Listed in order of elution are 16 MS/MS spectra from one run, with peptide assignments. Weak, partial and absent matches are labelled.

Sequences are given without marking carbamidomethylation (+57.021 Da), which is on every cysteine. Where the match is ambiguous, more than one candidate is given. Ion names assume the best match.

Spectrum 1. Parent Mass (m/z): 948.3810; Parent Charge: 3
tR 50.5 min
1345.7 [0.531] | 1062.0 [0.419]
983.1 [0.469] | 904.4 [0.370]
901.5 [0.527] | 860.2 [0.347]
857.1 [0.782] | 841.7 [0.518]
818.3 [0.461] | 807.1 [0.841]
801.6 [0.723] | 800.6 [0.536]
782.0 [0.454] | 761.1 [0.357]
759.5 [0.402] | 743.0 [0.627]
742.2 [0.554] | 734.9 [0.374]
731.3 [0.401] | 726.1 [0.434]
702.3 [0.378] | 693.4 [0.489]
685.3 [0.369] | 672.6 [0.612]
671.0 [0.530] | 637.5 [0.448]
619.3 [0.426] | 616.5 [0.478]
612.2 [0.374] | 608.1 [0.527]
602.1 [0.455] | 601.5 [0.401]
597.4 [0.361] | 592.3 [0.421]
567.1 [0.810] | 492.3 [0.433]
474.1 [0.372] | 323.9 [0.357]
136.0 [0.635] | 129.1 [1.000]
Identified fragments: 129.1: y1-H2O or b2(2+), 136.0: imm(Y), 492.3: y5, 619.3: b12-H3PO4(2+), 672.6: y13(2+), 742.2: y7, 857.1: y8
Candidate: KKSSYGSSNNDS[Phospho]YGSNNDDSYGSSNK with an M+1 precursor - very low, 10%; KKSS[Phospho]YGSSNNDSYGSNNDDSYGSSNK with an M+1 precursor - very low, 10%; KKS[Phospho]SYGSSNNDSYGSNNDDSYGSSNK with an M+1 precursor - very low, 10%; KKSSYGS[Phospho]SNNDSYGSNNDDSYGSSNK with an M+1 precursor - very low, 10%
Neutral mass: 2842.121 Da (M+1 peak)

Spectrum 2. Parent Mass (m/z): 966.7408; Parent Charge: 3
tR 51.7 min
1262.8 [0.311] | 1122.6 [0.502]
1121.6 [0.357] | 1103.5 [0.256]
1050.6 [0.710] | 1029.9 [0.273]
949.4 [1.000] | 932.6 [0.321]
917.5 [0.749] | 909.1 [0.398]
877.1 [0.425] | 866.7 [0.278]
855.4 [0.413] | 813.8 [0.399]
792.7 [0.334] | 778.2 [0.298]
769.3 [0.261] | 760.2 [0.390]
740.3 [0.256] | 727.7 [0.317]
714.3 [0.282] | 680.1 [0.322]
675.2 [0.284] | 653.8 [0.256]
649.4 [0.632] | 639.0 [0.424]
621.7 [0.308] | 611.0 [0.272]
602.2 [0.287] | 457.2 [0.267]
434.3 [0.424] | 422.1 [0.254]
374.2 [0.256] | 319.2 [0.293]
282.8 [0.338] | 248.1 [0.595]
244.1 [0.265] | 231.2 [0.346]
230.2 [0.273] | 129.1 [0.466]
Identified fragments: 129.1: y1-H2O, 230.2: y2-H2O, 231.2: y2-NH3, 248.1: y2, 319.2: y3, 374.2: b4, 434.3: y4, 457.2: b5-H2O, 649.4: y6, 680.1: b12(2+), 714.3: b13-H2O(2+), 949.4: y9, 1050.6: y10, 1103.5: y11-H2O, 1121.6: y11, 1262.8: y23(2+)
Candidate: GSQTTTNDS[Phospho]KEESTTEATGNESQDATK with an M+1 precursor - very low, 25%; GSQTTTNDSKEES[Phospho]TTEATGNESQDATK with an M+1 precursor - very low, 15%; GSQTT[Phospho]TNDSKEESTTEATGNESQDATK with an M+1 precursor - very low, 15%; GSQTTT[Phospho]NDSKEESTTEATGNESQDATK with an M+1 precursor - very low, 10%
Neutral mass: 2897.201 Da (M+1 peak)

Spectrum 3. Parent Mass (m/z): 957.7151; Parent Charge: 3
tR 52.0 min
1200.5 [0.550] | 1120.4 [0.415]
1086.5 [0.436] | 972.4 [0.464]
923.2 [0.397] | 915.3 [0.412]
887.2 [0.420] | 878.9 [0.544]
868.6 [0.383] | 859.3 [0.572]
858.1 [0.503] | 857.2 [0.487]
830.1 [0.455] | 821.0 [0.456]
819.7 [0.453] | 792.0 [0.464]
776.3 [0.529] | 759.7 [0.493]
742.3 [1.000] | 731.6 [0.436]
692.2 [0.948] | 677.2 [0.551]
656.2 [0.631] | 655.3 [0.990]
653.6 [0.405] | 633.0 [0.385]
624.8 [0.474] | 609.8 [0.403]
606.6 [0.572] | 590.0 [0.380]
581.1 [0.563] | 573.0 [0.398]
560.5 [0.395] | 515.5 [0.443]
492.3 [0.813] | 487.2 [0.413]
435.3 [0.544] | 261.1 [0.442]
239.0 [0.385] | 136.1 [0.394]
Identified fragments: 136.1: imm(Y), 261.1: y2, 435.3: y4, 492.3: y5, 590.0: b11-H3PO4(2+), 655.3: y6, 742.3: y7, 857.2: y8, 972.4: y9, 1086.5: y10, 1200.5: y11
Candidate: KKSSYGS[Phospho]NNDDSYGSNNDDSYGSSNK with an M+1 precursor - very low, 25%; KKS[Phospho]SYGSNNDDSYGSNNDDSYGSSNK with an M+1 precursor - very low, 20%; KKSS[Phospho]YGSNNDDSYGSNNDDSYGSSNK with an M+1 precursor - very low, 20%; KKSSYGSNNDDS[Phospho]YGSNNDDSYGSSNK with an M+1 precursor - very low, 10%
Neutral mass: 2870.123 Da (M+1 peak)

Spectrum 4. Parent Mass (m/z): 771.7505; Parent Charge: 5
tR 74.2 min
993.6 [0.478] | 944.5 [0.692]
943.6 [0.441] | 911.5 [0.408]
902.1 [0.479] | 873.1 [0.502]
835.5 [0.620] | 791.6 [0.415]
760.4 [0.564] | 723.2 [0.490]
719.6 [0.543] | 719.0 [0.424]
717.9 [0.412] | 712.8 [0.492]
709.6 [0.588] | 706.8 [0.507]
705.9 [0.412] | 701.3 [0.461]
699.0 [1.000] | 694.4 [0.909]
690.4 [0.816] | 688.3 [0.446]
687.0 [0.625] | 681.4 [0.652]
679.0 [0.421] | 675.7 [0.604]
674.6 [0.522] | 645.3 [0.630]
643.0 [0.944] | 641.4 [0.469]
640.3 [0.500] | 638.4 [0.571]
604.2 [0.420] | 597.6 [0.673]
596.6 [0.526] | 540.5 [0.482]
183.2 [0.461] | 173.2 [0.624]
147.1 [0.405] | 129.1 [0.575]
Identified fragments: 129.1: a1, 638.4: b6, 645.3: y5, 760.4: y6
Candidate: RAEGSHANS[Phospho]PDSSNSNGTTPISTKDSSSQLDNELNR with an M+1 precursor - very low, 15%; RAEGSHANSPDSSNSNGTT[Phospho]PISTKDSSSQLDNELNR with an M+1 precursor - very low, 10%; RAEGSHANSPDSSNSNGTTPISTKDSS[Phospho]SQLDNELNR with an M+1 precursor - very low, 5%; RAEGSHANSPDSSNSNGTTPIS[Phospho]TKDSSSQLDNELNR with an M+1 precursor - very low, 5%
Neutral mass: 3853.716 Da (M+1 peak)

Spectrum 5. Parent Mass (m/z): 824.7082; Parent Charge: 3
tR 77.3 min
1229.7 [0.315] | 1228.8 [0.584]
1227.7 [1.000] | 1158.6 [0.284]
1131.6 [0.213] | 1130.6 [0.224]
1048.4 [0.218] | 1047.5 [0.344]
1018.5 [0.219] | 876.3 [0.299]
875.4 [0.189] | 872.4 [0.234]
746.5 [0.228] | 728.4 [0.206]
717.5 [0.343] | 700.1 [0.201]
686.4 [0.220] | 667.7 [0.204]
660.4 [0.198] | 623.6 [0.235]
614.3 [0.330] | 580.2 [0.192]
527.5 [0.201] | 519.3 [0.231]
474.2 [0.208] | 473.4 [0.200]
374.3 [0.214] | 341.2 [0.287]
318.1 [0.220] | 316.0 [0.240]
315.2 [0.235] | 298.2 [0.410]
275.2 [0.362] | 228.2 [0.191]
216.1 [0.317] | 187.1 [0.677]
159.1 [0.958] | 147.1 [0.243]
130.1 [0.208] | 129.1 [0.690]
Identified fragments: 129.1: y1-H2O, 147.1: y1, 159.1: a2, 187.1: b2, 275.2: y2, 298.2: b3-NH3, 315.2: b3, 374.3: y3, 473.4: y4, 623.6: y12(2+), 717.5: b7, 728.4: y7-H2O, 746.5: y7, 872.4: y17-H3PO4(2+), 875.4: y8, 1047.5: y10, 1048.4: y10+i, 1130.6: y11-H2O
Candidate: DAQGEESTINT[Phospho]PTGDESGEVVKK with an M+1 precursor - low, 55%; DAQGEESTINTPT[Phospho]GDESGEVVKK with an M+1 precursor - very low, 15%; DAQGEES[Phospho]TINTPTGDESGEVVKK with an M+1 precursor - very low, 10%; DAQGEEST[Phospho]INTPTGDESGEVVKK with an M+1 precursor - very low, 10%
Neutral mass: 2471.103 Da (M+1 peak)

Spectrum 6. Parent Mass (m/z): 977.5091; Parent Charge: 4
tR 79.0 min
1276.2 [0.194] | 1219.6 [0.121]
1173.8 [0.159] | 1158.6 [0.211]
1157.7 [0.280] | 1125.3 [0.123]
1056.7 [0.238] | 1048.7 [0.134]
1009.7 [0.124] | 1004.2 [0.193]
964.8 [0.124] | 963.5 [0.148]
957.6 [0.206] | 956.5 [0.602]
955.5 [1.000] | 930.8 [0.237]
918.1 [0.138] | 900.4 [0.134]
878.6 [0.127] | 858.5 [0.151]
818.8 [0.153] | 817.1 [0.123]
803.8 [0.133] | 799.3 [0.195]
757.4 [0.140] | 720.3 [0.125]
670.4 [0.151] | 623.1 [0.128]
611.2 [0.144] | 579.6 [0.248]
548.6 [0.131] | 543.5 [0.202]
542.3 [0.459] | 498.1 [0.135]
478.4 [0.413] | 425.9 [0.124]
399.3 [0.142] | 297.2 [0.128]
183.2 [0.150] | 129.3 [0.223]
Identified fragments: 399.3: b4, 478.4: y9(2+), 542.3: y5, 543.5: y5+i, 579.6: y11(2+), 670.4: y6, 757.4: y7, 858.5: y8, 955.5: y9, 956.5: y9+i, 1009.7: b10, 1056.7: y10, 1157.7: y11, 1158.6: y11+i
Candidate: TSPIISTAHTPQQVAQS[Phospho]PKAPAQETVTTPTSKPAQAR with an M+1 precursor - low, 50%; TSPIISTAHTPQQVAQSPKAPAQET[Phospho]VTTPTSKPAQAR with an M+1 precursor - very low, 15%; TSPIISTAHT[Phospho]PQQVAQSPKAPAQETVTTPTSKPAQAR with an M+1 precursor - very low, 10%
Neutral mass: 3906.007 Da (M+1 peak)

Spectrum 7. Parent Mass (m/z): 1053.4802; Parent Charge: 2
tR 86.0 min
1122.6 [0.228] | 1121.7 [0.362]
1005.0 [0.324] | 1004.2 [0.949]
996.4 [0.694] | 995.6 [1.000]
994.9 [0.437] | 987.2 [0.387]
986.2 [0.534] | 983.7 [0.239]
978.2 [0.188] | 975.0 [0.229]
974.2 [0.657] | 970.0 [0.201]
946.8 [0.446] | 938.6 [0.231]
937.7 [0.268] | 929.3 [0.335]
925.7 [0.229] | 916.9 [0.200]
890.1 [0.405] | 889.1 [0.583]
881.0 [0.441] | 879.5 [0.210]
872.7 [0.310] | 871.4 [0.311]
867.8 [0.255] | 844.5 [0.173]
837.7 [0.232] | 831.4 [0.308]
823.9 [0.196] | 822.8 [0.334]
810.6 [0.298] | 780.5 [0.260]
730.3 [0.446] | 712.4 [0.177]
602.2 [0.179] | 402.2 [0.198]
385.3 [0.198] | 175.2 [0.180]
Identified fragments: 175.2: y1, 385.3: y3-NH3, 402.2: y3, 602.2: y5, 712.4: b6-H2O, 730.3: b6, 831.4: y14-H3PO4(2+), 889.1: y15-H3PO4(2+) or y8, 916.9: b16-H3PO4(2+), 946.8: y16-H3PO4(2+), 995.6: y16(2+), 1004.2: parent-H3PO4(2+), 1121.7: y10-H3PO4, 1122.6: y10-H3PO4+i
Candidate: DDDIRDRS[Phospho]YTSVAELNR with an M+1 precursor - low, 55%; DDDIRDRSYT[Phospho]SVAELNR with an M+1 precursor - very low, 30%; DDDIRDRSYTS[Phospho]VAELNR with an M+1 precursor - very low, 10%
Neutral mass: 2104.946 Da (M+1 peak)

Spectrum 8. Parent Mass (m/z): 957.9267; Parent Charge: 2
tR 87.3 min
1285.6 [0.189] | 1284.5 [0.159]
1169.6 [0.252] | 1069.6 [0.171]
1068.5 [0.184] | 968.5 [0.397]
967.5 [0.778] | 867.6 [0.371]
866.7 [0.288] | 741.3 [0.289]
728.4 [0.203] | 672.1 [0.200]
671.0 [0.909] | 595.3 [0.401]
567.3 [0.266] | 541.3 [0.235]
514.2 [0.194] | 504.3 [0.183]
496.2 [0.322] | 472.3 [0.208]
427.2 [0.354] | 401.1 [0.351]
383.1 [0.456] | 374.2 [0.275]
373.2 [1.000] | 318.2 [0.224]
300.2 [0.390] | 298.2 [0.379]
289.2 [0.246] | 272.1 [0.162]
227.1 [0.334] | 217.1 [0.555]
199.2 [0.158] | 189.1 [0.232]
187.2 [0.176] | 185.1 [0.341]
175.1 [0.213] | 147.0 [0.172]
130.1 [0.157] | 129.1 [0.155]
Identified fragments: 129.1: y1-H2O, 130.1: y1-NH3, 147.0: y1, 189.1: a2, 199.2: b2-H2O, 217.1: b2, 300.2: b3-H2O, 318.2: b3, 373.2: y3, 374.2: y3+i, 401.1: b4-H2O, 472.3: y4, 504.3: a5, 514.2: b5-H2O, 541.3: y5-H3PO4, 741.3: y7-H3PO4, 967.5: y9-H3PO4, 968.5: y8, 1068.5: y10-H3PO4, 1169.6: y11-H3PO4, 1284.5: y12-H3PO4
Candidate: SETTLDTTPEAES[Phospho]VPEK with an M+1 precursor - very high, 99%
PTMs: phosphorylation on S13; Bonds covered: 6 of 16; Neutral mass: 1913.839 Da (M+1 peak)

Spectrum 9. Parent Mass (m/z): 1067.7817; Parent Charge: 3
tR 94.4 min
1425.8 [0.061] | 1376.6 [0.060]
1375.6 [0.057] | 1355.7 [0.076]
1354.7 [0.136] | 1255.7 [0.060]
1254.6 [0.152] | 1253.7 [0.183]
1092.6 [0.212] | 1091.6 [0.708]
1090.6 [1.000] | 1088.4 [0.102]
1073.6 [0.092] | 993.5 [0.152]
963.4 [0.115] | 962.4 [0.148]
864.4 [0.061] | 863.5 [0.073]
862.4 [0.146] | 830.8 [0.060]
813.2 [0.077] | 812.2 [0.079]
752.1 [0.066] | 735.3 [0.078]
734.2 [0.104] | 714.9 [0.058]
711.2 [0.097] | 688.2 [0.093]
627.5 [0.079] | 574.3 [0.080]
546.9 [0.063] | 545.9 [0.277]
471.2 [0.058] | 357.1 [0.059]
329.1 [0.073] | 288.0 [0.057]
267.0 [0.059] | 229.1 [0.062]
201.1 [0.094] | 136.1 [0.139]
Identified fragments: 136.1: imm(Y), 201.1: b2-H3PO4, 545.9: y9(2+), 574.3: y5, 627.5: y10(2+), 688.2: b12-H3PO4(2+), 711.2: b6-H3PO4, 734.2: y6, 752.1: b14-H3PO4(2+), 812.2: b7-H3PO4, 862.4: y7, 863.5: y7+i, 993.5: y8, 1073.6: y9-NH3, 1088.4: b9-H3PO4, 1090.6: y9, 1091.6: y9+i, 1253.7: y10, 1254.6: y10+i, 1354.7: y11, 1355.7: y11+i, 1375.6: b12-H3PO4, 1376.6: b12-H3PO4+i, 1425.8: y12
Candidate: MS[Phospho]DEEHTFETADAGSSATYPMQCSALRK with an M+1 precursor - moderate, 65%; MSDEEHT[Phospho]FETADAGSSATYPMQCSALRK with an M+1 precursor - very low, 15%; MSDEEHTFET[Phospho]ADAGSSATYPMQCSALRK with an M+1 precursor - very low, 15%
Neutral mass: 3200.323 Da (M+1 peak)

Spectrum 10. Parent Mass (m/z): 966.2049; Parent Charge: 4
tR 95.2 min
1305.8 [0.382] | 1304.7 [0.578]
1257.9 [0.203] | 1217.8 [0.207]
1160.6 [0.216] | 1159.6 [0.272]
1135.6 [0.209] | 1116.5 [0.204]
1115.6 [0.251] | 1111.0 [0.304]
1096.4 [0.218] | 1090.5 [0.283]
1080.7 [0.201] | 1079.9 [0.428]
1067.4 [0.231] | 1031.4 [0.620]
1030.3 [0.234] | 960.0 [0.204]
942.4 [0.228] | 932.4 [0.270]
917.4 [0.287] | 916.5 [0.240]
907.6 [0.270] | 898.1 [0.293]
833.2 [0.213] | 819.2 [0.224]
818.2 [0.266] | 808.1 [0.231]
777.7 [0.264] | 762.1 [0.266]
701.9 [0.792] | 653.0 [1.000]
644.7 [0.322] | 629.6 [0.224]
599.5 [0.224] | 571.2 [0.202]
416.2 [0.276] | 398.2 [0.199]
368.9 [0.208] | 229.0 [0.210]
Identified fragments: -
Candidate: unassigned
Neutral mass: 3860.790 Da

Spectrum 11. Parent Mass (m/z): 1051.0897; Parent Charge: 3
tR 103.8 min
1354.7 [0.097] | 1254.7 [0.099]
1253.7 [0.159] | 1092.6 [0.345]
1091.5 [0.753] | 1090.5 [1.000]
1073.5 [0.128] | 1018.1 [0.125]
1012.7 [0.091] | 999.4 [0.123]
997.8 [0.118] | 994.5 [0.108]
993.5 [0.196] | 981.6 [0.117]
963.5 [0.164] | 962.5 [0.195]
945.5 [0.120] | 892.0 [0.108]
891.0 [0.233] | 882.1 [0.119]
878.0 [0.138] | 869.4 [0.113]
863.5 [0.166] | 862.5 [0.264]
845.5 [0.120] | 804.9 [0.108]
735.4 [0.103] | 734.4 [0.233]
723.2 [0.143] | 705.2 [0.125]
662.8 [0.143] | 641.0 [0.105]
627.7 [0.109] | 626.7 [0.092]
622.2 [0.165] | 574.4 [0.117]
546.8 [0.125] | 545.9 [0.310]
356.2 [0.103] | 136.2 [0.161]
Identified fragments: 136.2: imm(Y), 545.9: y9(2+), 574.4: y5, 662.8: b11-H3PO4(2+), 734.4: y6, 735.4: y6+i, 845.5: y7-NH3, 862.5: y7, 863.5: y7+i, 981.6: b18-H3PO4(2+), 993.5: y8, 994.5: y8+i, 999.4: y19-H3PO4(2+), 1018.1: parent-H3PO4(3+), 1073.5: y9-NH3, 1090.5: y9, 1091.5: y9+i, 1253.7: y10, 1254.7: y10+i, 1354.7: y11
Candidate: S[Phospho]DEEHTFET[Phospho]ADAGSSATYPMQCSALRK with an M+2 precursor - very low, 20%; S[Phospho]DEEHT[Phospho]FETADAGSSATYPMQCSALRK with an M+2 precursor - very low, 15%; S[Phospho]DEEHTFETADAGSS[Phospho]ATYPMQCSALRK with an M+2 precursor - very low, 15%; S[Phospho]DEEHTFETADAGS[Phospho]SATYPMQCSALRK with an M+2 precursor - very low, 10%
Neutral mass: 3150.247 Da (M+2 peak)

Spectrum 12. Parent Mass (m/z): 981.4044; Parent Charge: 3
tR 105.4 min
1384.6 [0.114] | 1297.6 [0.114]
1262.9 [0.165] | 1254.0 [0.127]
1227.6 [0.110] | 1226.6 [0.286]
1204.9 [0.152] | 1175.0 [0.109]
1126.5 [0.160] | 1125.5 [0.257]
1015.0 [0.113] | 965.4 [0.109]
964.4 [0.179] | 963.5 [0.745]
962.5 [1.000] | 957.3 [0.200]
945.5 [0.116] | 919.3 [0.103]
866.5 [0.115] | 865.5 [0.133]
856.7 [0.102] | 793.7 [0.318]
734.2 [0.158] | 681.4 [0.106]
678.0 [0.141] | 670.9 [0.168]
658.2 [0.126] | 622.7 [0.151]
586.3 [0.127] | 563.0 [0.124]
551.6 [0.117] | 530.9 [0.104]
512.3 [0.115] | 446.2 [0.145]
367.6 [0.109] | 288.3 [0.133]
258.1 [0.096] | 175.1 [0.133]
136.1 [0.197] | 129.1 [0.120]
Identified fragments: 136.1: imm(Y), 175.1: y1, 288.3: y2, 446.2: y4, 622.7: b11-H3PO4(2+), 658.2: b12-H3PO4(2+), 678.0: b5, 681.4: b6-H3PO4, 734.2: y6, 865.5: y7, 945.5: y8-NH3, 957.3: b8-H3PO4, 962.5: y8, 963.5: y8+i, 1125.5: y9, 1126.5: y9+i, 1226.6: y10, 1227.6: y10+i, 1297.6: y11, 1384.6: y12
Candidate: S[Phospho]DEEHTFETADAGSSATYPMQCSALR with an M+1 precursor - moderate, 70%; SDEEHT[Phospho]FETADAGSSATYPMQCSALR with an M+1 precursor - very low, 20%; SDEEHTFET[Phospho]ADAGSSATYPMQCSALR with an M+1 precursor - very low, 5%
Neutral mass: 2941.191 Da (M+1 peak)

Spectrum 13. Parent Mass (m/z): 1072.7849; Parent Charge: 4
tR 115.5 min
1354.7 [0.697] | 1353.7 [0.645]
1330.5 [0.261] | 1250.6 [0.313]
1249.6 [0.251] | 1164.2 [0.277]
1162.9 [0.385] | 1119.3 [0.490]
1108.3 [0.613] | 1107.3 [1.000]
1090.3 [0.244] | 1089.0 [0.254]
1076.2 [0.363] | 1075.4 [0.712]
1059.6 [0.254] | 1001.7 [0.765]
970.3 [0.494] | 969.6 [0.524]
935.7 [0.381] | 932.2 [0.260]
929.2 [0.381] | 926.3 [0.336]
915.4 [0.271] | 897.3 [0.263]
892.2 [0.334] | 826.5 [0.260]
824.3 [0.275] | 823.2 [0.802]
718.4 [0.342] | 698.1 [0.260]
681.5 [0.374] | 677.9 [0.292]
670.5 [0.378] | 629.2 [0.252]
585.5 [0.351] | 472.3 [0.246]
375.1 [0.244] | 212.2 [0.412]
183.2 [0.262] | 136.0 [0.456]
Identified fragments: 136.0: imm(Y), 629.2: y11(2+), 718.4: y6, 892.2: y8, 1001.7: y18(2+), 1107.3: y20(2+), 1119.3: y10, 1249.6: b11, 1353.7: y12
Candidate: KESPTTY[Phospho]GAAYPYGGPLLQPNPIM[Oxidation]PGHPHNISSPIYGIR with an M+1 precursor - very low, 35%; KESPTTYGAAY[Phospho]PYGGPLLQPNPIM[Oxidation]PGHPHNISSPIYGIR with an M+1 precursor - very low, 30%; KES[Phospho]PTTYGAAYPYGGPLLQPNPIM[Oxidation]PGHPHNISSPIYGIR with an M+1 precursor - very low, 15%; KESPTTYGAAYPY[Phospho]GGPLLQPNPIM[Oxidation]PGHPHNISSPIYGIR with an M+1 precursor - very low, 5%
Neutral mass: 4287.110 Da (M+1 peak)

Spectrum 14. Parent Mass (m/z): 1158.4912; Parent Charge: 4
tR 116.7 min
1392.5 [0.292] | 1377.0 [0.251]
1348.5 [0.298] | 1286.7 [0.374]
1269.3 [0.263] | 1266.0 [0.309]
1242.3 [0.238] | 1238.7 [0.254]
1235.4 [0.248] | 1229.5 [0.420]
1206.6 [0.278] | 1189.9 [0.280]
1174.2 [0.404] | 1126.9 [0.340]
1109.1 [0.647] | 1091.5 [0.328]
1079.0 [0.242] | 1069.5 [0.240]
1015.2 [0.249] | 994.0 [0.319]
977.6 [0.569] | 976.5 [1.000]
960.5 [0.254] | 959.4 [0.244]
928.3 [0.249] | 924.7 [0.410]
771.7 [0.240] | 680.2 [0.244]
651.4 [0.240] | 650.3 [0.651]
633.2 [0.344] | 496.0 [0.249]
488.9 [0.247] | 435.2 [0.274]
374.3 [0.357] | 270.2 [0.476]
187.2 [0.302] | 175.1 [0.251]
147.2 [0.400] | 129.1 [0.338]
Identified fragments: 129.1: y1-H2O, 147.2: y1, 175.1: b2, 270.2: b3-H2O, 374.3: y3, 435.2: b4, 488.9: y8(2+), 650.3: y5, 651.4: y5+i, 959.4: y8-NH3, 976.5: y8, 977.6: y8+i, 1091.5: y9, 1174.2: y21-H3PO4(2+), 1206.6: y10, 1238.7: y22-H3PO4(2+), 1266.0: b22-H3PO4(2+), 1392.5: y12
Candidate: SSIM[Oxidation]TS[Phospho]NDDFKPTYEDEESRSLSS[Phospho]QNIDADDPTQFENLK with an M+1 precursor - very low, 10%; SSIM[Oxidation]TS[Phospho]NDDFKPTYEDEESRSLS[Phospho]SQNIDADDPTQFENLK with an M+1 precursor - very low, 5%; SSIM[Oxidation]TSNDDFKPT[Phospho]YEDEESRSLSS[Phospho]QNIDADDPTQFENLK with an M+1 precursor - very low, 5%; SSIM[Oxidation]TSNDDFKPT[Phospho]YEDEESRSLS[Phospho]SQNIDADDPTQFENLK with an M+1 precursor - very low, 5%
Neutral mass: 4629.936 Da (M+1 peak)

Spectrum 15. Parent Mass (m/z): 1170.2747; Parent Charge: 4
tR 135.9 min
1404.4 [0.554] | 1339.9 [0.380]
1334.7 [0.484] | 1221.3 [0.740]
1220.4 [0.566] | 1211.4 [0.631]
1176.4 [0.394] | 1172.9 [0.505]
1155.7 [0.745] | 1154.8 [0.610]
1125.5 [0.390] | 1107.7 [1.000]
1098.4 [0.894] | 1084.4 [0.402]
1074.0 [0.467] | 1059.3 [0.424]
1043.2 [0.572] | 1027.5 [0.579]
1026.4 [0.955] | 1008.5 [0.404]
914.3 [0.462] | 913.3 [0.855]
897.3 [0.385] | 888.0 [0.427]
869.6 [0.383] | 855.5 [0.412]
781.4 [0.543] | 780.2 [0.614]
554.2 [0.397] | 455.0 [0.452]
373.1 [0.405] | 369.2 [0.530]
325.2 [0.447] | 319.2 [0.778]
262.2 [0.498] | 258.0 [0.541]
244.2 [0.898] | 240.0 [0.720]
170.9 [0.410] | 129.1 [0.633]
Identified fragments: 129.1: y1-H2O, 262.2: y2, 319.2: y3, 780.2: y8, 913.3: b8, 914.3: b8+i, 1008.5: b9-H2O, 1026.4: b9, 1027.5: b9+i, 1125.5: b10
Candidate: TPNIDNEELVNEEQEEQELLEEENNRMNSS[Phospho]FLSSSSIGDK with an M+1 precursor - very low, 15%; TPNIDNEELVNEEQEEQELLEEENNRMNS[Phospho]SFLSSSSIGDK with an M+1 precursor - very low, 10%; TPNIDNEELVNEEQEEQELLEEENNRMNSSFLSSS[Phospho]SIGDK with an M+1 precursor - very low, 5%; TPNIDNEELVNEEQEEQELLEEENNRMNSSFLSS[Phospho]SSIGDK with an M+1 precursor - very low, 5%
Neutral mass: 4677.070 Da (M+1 peak)

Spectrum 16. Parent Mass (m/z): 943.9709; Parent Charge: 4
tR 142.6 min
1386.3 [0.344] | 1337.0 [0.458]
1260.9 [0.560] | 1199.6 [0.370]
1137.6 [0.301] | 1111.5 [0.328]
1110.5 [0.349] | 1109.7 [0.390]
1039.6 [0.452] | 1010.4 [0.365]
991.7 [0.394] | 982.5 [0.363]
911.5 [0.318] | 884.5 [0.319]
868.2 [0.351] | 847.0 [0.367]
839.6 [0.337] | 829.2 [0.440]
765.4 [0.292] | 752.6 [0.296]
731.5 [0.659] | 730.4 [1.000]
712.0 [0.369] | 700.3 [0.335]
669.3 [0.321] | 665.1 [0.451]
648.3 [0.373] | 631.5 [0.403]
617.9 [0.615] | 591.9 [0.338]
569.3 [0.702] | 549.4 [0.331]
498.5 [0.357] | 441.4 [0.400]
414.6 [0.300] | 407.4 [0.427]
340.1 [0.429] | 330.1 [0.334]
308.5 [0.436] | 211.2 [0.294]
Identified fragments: 414.6: y7(2+), 617.9: y11(2+), 730.4: y7-H3PO4, 765.4: b15(2+), 847.0: b24(3+), 1010.4: b19(2+) or b20-H3PO4(2+), 1039.6: y10-H3PO4, 1109.7: b11, 1137.6: y10
Candidate: SPNDSLHSISAPPLIPS[Phospho]PKVDFSAPPLVPTNSTT[Phospho]K with an M+1 precursor - very low, 20%; SPNDSLHSISAPPLIPS[Phospho]PKVDFSAPPLVPTNST[Phospho]TK with an M+1 precursor - very low, 15%; SPNDSLHSISAPPLIPS[Phospho]PKVDFSAPPLVPTNS[Phospho]TTK with an M+1 precursor - very low, 10%; SPNDSLHSISAPPLIPS[Phospho]PKVDFSAPPLVPT[Phospho]NSTTK with an M+1 precursor - very low, 5%
Neutral mass: 3771.854 Da (M+1 peak)

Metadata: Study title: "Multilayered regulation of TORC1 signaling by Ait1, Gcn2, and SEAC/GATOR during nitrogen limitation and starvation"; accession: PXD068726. The sample was obtained from Saccharomyces cerevisiae. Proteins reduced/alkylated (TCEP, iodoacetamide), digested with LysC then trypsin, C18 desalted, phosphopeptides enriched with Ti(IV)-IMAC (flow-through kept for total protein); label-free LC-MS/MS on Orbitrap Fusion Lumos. Enzyme: trypsin. Recorded on Orbitrap Fusion Lumos. Fragment masses are of low resolution, good to about 0.5 m/z.